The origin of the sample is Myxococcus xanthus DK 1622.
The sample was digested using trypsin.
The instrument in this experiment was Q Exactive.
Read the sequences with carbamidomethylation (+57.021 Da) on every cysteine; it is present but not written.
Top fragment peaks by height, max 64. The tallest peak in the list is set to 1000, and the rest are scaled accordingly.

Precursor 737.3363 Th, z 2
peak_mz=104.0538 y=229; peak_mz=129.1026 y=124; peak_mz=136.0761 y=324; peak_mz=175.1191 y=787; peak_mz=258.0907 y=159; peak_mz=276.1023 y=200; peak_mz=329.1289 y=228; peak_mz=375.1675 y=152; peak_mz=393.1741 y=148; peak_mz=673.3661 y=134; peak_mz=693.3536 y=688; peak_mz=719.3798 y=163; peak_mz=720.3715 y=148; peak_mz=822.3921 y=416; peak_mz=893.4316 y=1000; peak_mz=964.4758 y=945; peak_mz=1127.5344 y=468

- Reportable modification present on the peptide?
  The answer is no.

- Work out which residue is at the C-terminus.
  R, arginine.

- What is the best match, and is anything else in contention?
    MGSAYAAESSDTKR (prob. 0.99)

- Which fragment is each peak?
  893.43: y8+
964.48: y9+
175.12: y1+
693.35: y6+
1127.53: y10+
822.39: y7+
136.08: imm(Y)
104.05: imm(M)
329.13: b4-H2O+
276.10: b3+
258.09: b3-H2O+
393.17: internal SAYA

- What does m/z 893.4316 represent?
  m/z 893.4316 represents y8+, namely the last 8 residues (AESSDTKR), charge 1+.

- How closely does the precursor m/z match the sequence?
  With a calculated m/z of 737.3356, the error comes to +1.0 ppm.